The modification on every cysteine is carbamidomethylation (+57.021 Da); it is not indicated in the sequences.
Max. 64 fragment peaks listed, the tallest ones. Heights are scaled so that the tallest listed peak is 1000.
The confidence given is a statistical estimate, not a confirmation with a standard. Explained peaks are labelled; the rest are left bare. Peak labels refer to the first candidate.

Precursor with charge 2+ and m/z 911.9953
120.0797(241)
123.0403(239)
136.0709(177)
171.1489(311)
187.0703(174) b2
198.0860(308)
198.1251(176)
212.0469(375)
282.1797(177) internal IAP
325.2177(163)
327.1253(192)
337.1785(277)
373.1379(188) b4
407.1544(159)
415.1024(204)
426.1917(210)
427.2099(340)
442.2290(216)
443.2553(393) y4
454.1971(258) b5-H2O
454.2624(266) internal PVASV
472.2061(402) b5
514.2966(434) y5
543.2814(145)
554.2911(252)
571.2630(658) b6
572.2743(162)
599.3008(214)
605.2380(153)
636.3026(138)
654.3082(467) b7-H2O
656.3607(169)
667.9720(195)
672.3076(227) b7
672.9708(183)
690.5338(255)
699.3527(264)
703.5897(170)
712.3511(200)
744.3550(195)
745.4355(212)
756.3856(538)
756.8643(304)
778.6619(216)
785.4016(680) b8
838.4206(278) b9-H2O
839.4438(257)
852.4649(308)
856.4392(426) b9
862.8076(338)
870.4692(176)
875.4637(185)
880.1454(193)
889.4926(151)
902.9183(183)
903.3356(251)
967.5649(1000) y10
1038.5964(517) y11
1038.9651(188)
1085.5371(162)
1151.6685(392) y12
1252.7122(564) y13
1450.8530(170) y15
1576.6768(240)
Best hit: EGGEVVTIAPVASVAPQAK
Confidence: confident
Mods: none
Monoisotopic mass: 1821.9836 Da
Precursor mass error: -4.2 ppm
Backbone bonds with an ion: 9 of 18
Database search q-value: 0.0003
Neutral mass: 1821.976 Da
Residues whose order the peaks leave open: E1-G2, G3-E4, P10-V14, P16-K19

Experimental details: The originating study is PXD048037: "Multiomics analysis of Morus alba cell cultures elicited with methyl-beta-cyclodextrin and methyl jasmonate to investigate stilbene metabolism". The analysed material came from Morus alba. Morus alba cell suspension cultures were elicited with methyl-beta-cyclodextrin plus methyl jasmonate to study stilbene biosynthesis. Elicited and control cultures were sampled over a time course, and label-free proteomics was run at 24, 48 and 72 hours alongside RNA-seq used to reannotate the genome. Sample conditions: material: suspension culture cells; extract: total protein, phenol extraction, tryptic digest. Digest: trypsin. The instrument in this experiment was 6550 iFunnel Q-TOF LC/MS; ions were fragmented by CID.